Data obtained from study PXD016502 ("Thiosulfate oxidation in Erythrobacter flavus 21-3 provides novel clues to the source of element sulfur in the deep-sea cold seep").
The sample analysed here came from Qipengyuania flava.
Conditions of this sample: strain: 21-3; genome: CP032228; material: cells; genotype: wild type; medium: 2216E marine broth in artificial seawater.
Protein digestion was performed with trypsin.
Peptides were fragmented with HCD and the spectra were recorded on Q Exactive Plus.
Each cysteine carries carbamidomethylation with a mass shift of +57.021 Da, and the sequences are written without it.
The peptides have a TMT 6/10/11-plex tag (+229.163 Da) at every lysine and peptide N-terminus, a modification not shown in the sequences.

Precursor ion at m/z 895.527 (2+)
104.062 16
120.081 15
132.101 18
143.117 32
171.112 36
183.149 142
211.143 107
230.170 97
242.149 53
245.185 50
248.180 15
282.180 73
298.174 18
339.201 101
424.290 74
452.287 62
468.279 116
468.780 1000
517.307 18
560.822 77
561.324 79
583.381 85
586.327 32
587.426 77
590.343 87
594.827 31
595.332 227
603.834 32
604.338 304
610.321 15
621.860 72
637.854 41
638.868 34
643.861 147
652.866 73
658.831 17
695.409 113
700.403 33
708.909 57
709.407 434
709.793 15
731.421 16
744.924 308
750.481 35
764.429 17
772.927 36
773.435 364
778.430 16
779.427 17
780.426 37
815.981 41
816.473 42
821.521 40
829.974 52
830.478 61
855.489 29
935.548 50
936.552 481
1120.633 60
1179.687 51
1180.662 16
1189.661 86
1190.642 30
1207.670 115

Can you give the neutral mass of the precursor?
With 1.00728 as the proton mass, (m/z − 1.00728) × 2 = 1789.039 Da.

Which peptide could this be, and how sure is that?
KYADPSSPLAGLI
P(correct): 99%

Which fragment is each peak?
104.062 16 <n/a>
120.081 15 <n/a>
132.101 18 <y1>
143.117 32 <int. GL-28>
171.112 36 <int. GL>
183.149 142 <int. PL-28>
211.143 107 <int. PL>
230.170 97 <whole tag>
242.149 53 <int. LAG>
245.185 50 <y2>
248.180 15 <n/a>
282.180 73 <int. PLA>
298.174 18 <int. SPL>
339.201 101 <int. PLAG>
424.290 74 <n/a>
452.287 62 <int. PLAGL>
468.279 116 <n/a>
468.780 1000 <n/a>
517.307 18 <n/a>
560.822 77 <b6^2>
561.324 79 <b6^2 isotope>
583.381 85 <y6>
586.327 32 <n/a>
587.426 77 <b1>
590.343 87 <n/a>
594.827 31 <n/a>
595.332 227 <b7-18^2>
603.834 32 <n/a>
604.338 304 <b7^2>
610.321 15 <n/a>
621.860 72 <n/a>
637.854 41 <n/a>
638.868 34 <n/a>
643.861 147 <b8-18^2>
652.866 73 <b8^2>
658.831 17 <n/a>
695.409 113 <n/a>
700.403 33 <b9-18^2>
708.909 57 <n/a>
709.407 434 <b9^2>
709.793 15 <n/a>
731.421 16 <n/a>
744.924 308 <b10^2>
750.481 35 <n/a>
764.429 17 <b11-18^2>
772.927 36 <n/a>
773.435 364 <b11^2>
778.430 16 <n/a>
779.427 17 <n/a>
780.426 37 <n/a>
815.981 41 <n/a>
816.473 42 <n/a>
821.521 40 <b3>
829.974 52 <b12^2>
830.478 61 <b12^2 isotope>
855.489 29 <n/a>
935.548 50 <n/a>
936.552 481 <b4>
1120.633 60 <b6>
1179.687 51 <n/a>
1180.662 16 <n/a>
1189.661 86 <b7-18>
1190.642 30 <b7-17>
1207.670 115 <b7>

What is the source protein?
Thiazole synthase (thiS, A0A5P6N8Q7), residues 312 to 324 (not unique: other genes encoding it, 1).